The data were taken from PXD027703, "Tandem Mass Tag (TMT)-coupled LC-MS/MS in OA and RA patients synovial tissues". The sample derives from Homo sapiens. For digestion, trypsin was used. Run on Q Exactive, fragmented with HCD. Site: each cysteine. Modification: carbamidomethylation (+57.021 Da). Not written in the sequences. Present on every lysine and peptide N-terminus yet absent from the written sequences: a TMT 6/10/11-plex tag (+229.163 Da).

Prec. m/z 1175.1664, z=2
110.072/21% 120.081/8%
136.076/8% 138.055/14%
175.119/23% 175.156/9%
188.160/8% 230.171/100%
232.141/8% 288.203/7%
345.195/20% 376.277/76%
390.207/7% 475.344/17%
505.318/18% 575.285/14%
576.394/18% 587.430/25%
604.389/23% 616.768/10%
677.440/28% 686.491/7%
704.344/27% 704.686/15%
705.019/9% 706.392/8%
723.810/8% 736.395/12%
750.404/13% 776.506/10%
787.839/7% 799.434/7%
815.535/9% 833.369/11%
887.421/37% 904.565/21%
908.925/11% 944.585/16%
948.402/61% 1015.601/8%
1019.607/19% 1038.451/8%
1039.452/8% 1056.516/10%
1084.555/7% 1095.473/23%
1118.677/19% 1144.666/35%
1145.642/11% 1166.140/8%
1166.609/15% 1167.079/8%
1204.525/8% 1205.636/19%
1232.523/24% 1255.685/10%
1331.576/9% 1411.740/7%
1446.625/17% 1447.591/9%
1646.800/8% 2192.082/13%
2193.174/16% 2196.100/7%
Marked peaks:
y1: 376.277
y2: 505.318
y3: 604.389
b1: 587.430
b2: 686.491
b3: 815.535
b4: 944.585
b6: 1144.666
b9^2+: 750.404
y12-NH3: 1646.800
imm(F): 120.081
whole tag: 230.171
Proposed peptides:
- KVEEAEPEEFVVEK (prob. 0.99)
PTMs: only the fixed ones | Calculated monoisotopic mass: 2348.3084 Da | Precursor mass error: +4.2 ppm | Intensity explained: 31% | Protein: Chromobox protein homolog 3 (CBX3, Q13185) | Position in protein: 21-34 | Protein's organism: Homo sapiens | Neutral mass: 2348.318 Da | Order not shown by the fragments: A5-E6, P7-E9, F10-V11
Probably co-isolated: DTEEEDFHVDQVTTVK, 2+, precursor 1175.60. Ions: y2 475.344, b3 575.285, y3 576.394, y4 677.440, y5 776.506, b5 833.369, y6 904.565, b6 948.402, b7 1095.473, b8 1232.523, b10 1446.625